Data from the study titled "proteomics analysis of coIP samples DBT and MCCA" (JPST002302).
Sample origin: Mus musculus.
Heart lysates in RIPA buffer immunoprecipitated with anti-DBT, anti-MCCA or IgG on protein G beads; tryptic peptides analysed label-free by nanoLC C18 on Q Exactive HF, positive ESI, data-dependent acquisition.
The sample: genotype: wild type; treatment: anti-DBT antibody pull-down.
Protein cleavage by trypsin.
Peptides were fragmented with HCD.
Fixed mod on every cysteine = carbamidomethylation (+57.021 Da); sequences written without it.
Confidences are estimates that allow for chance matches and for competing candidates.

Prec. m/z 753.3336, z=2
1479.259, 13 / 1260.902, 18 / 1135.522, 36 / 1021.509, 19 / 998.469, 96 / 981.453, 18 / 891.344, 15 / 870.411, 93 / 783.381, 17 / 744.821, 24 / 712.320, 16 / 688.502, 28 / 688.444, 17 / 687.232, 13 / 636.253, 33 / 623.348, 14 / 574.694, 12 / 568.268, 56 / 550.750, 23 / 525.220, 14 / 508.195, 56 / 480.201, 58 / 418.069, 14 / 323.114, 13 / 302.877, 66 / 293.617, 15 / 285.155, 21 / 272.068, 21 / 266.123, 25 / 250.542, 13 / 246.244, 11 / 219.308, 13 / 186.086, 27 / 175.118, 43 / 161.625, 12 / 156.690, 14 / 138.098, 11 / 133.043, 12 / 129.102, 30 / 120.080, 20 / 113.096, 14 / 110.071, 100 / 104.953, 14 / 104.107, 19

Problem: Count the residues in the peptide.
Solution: Peptide length = 12 residues.

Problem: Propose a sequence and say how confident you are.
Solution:
1. [Gln->pyro-Glu]-QCVHQSCFTSLR	confident, 99%

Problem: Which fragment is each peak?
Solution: 110.071 immonium H, 120.080 immonium F, 133.043 immonium C(cam), 175.118 y1+, 266.123 int HQ, 272.068 b2+, 480.201 a4+, 508.195 b4+, 525.220 int CVHQ, 568.268 y9++, 623.348 y5+, 636.253 b5+, 744.821 parent-NH3++, 783.381 y6+, 870.411 y7+, 998.469 y8+, 1135.522 y9+